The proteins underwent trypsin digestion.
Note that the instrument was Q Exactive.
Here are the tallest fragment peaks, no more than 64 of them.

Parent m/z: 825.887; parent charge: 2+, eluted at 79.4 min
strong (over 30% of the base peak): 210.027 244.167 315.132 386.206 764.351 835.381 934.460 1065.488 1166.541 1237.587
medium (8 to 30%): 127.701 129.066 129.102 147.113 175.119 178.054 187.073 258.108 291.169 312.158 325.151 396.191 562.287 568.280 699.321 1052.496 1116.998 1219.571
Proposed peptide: GAEGVATMVASDAAESGK (confidence 0.99)
Elemental formula: C66H111N19O28S
Precursor neutral mass: 1649.759 Da
Stretches of unproven order: G1-A2, S11-D12, A13-E15, S16-G17
What each peak is:
ion	m/z
y13	1237.59
y9	835.38
y12	1166.54
y10	934.46
y11	1065.49
y8	764.35
b4	315.13
b2	129.07
b5-18	396.19
y3	291.17
y1-18	129.10
y13-18	1219.57
b7-18	568.28
internal EG	187.07
b8-18	699.32
y6	562.29
y1	147.11
b3	258.11